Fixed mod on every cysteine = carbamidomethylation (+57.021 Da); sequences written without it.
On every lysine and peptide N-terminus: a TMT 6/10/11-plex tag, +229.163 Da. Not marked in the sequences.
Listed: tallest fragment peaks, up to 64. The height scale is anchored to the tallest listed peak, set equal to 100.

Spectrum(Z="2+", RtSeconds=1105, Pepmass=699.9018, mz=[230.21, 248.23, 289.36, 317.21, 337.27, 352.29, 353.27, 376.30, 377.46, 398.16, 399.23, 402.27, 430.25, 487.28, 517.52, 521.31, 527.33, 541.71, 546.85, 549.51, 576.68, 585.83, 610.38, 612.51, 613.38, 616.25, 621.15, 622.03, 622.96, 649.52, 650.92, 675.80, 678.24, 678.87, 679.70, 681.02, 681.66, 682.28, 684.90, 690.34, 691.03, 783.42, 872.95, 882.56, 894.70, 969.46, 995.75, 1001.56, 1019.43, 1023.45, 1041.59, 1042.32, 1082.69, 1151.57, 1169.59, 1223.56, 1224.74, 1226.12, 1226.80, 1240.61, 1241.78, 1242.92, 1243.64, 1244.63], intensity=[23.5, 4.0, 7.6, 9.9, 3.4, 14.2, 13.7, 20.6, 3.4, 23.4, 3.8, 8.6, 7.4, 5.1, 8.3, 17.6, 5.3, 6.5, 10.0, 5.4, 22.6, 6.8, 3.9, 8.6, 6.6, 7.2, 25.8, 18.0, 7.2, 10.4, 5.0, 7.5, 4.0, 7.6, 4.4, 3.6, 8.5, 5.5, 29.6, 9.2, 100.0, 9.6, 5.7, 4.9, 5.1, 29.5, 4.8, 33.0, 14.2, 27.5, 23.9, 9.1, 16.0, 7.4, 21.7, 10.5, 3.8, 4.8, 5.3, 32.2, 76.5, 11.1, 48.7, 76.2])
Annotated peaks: y1 +K at 376.30 | y2 +E(na) at 527.33 | y4 +QQ at 783.42 | y5 +V at 882.56 | y6 +S at 969.46 | y7 +I at 1082.69 | y7(2+) at 541.71 | b1 +S at 317.21 | b2 +I at 430.25 | b3 +S at 517.52 | b4 +V at 616.25 | b7 +QQE(na) at 1023.45 | a1 at 289.36 | a2 at 402.27 | precursor-H2O(2+) at 691.03 | y1 M+1 at 377.46
Assignment: SISVQQEK + a sodium ion in place of a proton (+21.982 Da) (site open) (good)
From protein: ATP synthase peripheral stalk subunit b, mitochondrial (Atp5pb, Q9CQQ7)
Precursor neutral mass: 1397.789 Da

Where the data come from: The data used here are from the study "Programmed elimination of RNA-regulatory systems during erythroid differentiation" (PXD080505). Species in the dataset: Homo sapiens and Mus musculus. Recorded for this sample: material: sorted blood reticulocytes; method: TMT multiplexed, SPS-MS3 with FAIMS; fraction: BPRP fraction 05. Digest: trypsin. MS/MS fragmentation: CID. MS2 resolution: low (0.5 m/z tolerance).